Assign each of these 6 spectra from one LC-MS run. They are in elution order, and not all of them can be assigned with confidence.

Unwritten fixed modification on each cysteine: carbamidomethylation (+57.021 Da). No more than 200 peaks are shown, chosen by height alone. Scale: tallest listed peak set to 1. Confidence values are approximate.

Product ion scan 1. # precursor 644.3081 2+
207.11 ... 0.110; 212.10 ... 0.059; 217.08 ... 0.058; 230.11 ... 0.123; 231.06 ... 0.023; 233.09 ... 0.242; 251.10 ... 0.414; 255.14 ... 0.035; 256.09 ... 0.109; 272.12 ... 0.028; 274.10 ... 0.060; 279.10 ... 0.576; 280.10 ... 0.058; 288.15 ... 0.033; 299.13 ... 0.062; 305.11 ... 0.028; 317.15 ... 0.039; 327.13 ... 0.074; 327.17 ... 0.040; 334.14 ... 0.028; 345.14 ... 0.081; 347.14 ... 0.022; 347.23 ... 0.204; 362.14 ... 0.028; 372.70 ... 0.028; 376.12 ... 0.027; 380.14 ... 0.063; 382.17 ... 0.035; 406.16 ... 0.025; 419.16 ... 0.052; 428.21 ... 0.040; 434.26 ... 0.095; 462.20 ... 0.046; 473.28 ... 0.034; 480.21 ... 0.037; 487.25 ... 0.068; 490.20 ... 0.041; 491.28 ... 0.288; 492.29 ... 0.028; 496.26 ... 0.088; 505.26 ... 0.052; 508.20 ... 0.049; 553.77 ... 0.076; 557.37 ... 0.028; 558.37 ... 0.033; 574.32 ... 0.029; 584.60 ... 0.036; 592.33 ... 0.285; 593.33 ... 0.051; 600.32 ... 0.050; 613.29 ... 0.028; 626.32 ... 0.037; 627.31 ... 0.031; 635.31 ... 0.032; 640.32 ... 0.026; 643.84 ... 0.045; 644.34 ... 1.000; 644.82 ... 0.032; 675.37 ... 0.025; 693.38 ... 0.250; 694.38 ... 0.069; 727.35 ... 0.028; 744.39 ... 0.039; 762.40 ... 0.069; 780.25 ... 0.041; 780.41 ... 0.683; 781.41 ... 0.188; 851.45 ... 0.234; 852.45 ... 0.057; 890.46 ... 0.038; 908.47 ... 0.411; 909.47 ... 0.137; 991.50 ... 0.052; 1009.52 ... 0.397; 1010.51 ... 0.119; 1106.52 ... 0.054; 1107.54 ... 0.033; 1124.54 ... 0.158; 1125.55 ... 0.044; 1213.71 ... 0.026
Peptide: YDTGASTTGSK[+72.0211]K
Certainty: 0.90
Calculated mass: 1286.5990 Da
Matched intensity: 68%
Backbone bonds with an ion: 10 of 11
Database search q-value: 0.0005
Annotated peaks: 780.41 (y7) | 279.10 (b2) | 251.10 (a2) | 908.47 (y9) | 1009.52 (y10) | 491.28 (y4) | 592.33 (y5) | 693.38 (y6) | 851.45 (y8) | 347.23 (y2) | 781.41 (y7 isotope) | 1124.54 (y11) | 909.47 (y9 isotope) | 230.11 (internal TGA) | 256.09 (internal DTG-H2O) | 434.26 (y3) | 496.26 (y10-H2O++) | 345.14 (internal DTGA) | 553.77 (y11-H2O++) | 694.38 (y6 isotope) | 762.40 (y7-H2O) | 380.14 (b3) | 274.10 (internal DTG) | 212.10 (internal TGA-H2O) | 217.08 (internal DT) | 280.10 (b2 isotope) | 991.50 (y10-H2O) | 505.26 (y10++) | 419.16 (b4-H2O) | 593.33 (y5 isotope) | 508.20 (b5) | 1125.55 (y11 isotope) | 490.20 (b5-H2O) | 317.15 (internal TGAS) | 890.46 (y9-H2O) | 480.21 (a5) | 288.15 (internal SK[+72.0211]) | 635.31 (p-H2O++) | 574.32 (y5-H2O) | 492.29 (y4 isotope) | 362.14 (b3-H2O) | 675.37 (y6-H2O)

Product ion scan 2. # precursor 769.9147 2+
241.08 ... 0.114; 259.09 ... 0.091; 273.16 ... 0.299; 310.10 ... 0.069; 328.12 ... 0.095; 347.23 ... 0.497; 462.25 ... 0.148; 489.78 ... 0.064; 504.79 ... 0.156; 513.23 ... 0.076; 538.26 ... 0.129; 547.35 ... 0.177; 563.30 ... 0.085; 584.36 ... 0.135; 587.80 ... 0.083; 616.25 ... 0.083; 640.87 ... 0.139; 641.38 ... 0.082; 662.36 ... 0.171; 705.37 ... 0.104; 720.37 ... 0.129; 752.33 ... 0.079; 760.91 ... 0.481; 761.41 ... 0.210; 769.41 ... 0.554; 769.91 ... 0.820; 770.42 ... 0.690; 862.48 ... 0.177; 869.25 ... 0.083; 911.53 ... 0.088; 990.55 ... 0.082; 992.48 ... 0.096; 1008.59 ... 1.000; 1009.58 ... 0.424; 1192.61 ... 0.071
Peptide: EESGKPGAHVTVK[+72.0211]K
Certainty: 0.40
Annotated peaks: 1008.59 (y9) | 769.91 (p++) | 770.42 (p++ isotope) | 347.23 (y2) | 760.91 (p-H2O++) | 1009.58 (y9 isotope) | 273.16 (internal SGK) | 761.41 (p-H2O++ isotope) | 547.35 (y4) | 504.79 (y9++) | 462.25 (internal PGAHV) | 640.87 (y12++) | 538.26 (b11-H2O++) | 241.08 (b2-H2O) | 992.48 (b10) | 328.12 (b3-H2O) | 259.09 (b2) | 911.53 (y8) | 563.30 (internal PGAHVT) | 587.80 (b12-H2O++) | 513.23 (b5-H2O) | 1192.61 (b12)

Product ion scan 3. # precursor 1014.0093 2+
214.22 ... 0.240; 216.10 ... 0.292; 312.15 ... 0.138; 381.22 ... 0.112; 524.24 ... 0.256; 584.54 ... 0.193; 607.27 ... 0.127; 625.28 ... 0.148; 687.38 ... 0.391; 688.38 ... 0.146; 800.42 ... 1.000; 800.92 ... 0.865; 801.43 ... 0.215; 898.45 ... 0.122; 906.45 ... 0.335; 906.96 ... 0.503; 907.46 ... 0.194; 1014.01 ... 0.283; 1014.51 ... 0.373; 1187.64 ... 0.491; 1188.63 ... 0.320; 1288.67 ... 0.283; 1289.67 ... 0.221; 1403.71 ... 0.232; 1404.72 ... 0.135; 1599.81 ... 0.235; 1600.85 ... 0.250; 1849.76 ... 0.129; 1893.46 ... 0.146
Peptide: SQPDPVDTPTSSKPQSK[+72.0211]R
Certainty: 0.40
Annotated peaks: 800.42 (y14++) | 800.92 (y14++ isotope) | 906.96 (y16++ isotope) | 1187.64 (y10) | 687.38 (y5) | 1014.51 (p++ isotope) | 906.45 (y16++) | 216.10 (b2) | 1288.67 (y11) | 1014.01 (p++) | 524.24 (internal PDPVD) | 1599.81 (y14) | 1403.71 (y12) | 1289.67 (y11 isotope) | 801.43 (y14++ 2nd isotope) | 907.46 (y16++ 2nd isotope) | 625.28 (internal PDPVDT) | 688.38 (y5 isotope) | 312.15 (internal DPV) | 607.27 (b6-NH3)

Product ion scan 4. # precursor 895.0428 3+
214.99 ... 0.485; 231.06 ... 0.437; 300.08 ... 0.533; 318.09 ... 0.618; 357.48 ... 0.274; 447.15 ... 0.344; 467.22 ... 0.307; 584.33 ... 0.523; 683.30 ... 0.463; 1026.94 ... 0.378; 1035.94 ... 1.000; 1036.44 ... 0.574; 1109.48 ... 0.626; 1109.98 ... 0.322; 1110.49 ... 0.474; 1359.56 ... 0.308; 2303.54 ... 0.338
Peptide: DDSFFGETSHNYHK[+72.0211]FDSEYER as its M+1 isotope
Certainty: 0.40
Annotated peaks: 1035.94 (y16++) | 1109.48 (y17++) | 318.09 (b3) | 1036.44 (y16++ isotope) | 300.08 (b3-H2O) | 683.30 (y5) | 231.06 (b2) | 1026.94 (y16-H2O++) | 447.15 (b4-H2O) | 1109.98 (y17++ isotope) | 467.22 (y3)

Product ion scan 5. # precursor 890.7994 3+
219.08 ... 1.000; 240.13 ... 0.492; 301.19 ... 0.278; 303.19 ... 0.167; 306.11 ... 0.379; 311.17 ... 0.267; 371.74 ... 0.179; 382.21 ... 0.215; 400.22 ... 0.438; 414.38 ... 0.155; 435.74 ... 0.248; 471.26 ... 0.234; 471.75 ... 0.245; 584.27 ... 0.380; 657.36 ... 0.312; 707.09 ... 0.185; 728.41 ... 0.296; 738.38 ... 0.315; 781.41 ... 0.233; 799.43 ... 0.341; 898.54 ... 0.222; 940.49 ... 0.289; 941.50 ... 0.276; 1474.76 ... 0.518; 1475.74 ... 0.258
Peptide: TK[+72.0211]AAAAAAAAAPAAAATAPTTAATTAATAAQ as its M+1 isotope
Certainty: 0.40
Annotated peaks: 240.13 (internal AAP) | 400.22 (b9++) | 799.43 (b9) | 657.36 (b7) | 311.17 (internal AAAP) | 435.74 (b10++) | 471.75 (b11++ isotope) | 471.26 (b11++) | 781.41 (b9-H2O) | 382.21 (internal PAAAA)

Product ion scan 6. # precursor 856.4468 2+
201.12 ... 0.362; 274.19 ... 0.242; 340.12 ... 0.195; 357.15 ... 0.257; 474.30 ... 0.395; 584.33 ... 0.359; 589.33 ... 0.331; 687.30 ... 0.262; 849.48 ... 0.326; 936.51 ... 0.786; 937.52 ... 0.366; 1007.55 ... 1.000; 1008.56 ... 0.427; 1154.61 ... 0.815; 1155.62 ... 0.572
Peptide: SLNNQFASFIDK[+72.0211]VR as its M+1 isotope
Certainty: 0.90
Calculated mass: 1709.8737 Da
Matched intensity: 88%
Backbone bonds with an ion: 8 of 13
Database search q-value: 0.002
Annotated peaks: 1007.55 (y8) | 1154.61 (y9) | 936.51 (y7) | 1155.62 (y9 isotope) | 1008.56 (y8 isotope) | 474.30 (y3) | 937.52 (y7 isotope) | 201.12 (b2) | 589.33 (y4) | 849.48 (y6) | 357.15 (internal NNQ) | 274.19 (y2)

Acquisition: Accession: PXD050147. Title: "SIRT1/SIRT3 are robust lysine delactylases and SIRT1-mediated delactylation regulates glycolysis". The sample was prepared from Homo sapiens. Experimental condition: strain: HepG2; material: cells; health: hepatoblastoma; genotype: wild type; extract: lysine lactylation peptide enrichment (pan anti-Kla). Peptides were produced with trypsin as the protease. Instrument = Q Exactive HF; fragmentation = HCD.